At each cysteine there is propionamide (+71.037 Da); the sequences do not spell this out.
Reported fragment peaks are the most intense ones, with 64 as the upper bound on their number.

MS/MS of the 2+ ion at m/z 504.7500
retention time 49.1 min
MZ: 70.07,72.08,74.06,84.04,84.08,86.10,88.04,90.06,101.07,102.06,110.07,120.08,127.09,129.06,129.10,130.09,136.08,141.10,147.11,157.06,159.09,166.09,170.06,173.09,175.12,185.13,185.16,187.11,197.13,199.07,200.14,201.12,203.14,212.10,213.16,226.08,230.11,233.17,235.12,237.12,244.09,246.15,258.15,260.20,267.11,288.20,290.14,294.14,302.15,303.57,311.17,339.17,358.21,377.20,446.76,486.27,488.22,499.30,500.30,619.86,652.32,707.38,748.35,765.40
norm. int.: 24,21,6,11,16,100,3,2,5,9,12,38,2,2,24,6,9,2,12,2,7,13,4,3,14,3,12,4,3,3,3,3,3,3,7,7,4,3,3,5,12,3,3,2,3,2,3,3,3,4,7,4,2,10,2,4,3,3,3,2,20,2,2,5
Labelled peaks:
E-H2O immonium: 84.04
L/I immonium: 86.10
Q immonium: 101.07
a1: 102.06
F immonium: 120.08
y1: 175.12
b2-H2O: 226.08
b2: 244.09
y2: 246.15
b3-H2O: 339.17
y3: 377.20
y4-NH3: 488.22
y5: 652.32
y6: 765.40
Leading candidate: ENIFQMAR
Assignment confidence: high
Runners-up: none close
Mods: none; Formula: C43H69N13O13S; Monoisotopic mass: 1007.4859 Da; Precursor mass error: -0.4 ppm; Matched intensity: 46%; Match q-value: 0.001; Organism: Bos taurus; Neutral mass: 1007.485 Da; Residues whose order the peaks leave open: E1-N2, F4-Q5

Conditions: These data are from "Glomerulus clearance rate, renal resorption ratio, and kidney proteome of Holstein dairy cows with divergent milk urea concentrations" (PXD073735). The analysed material came from Bos taurus. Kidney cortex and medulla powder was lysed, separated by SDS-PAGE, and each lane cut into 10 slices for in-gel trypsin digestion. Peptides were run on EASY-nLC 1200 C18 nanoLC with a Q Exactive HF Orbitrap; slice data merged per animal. The sample: strain: German Holstein; material: kidney cortex and medulla; medium: total mixed ration, 15% crude protein. Digestion protease: trypsin. The peptides were measured on Q Exactive HF.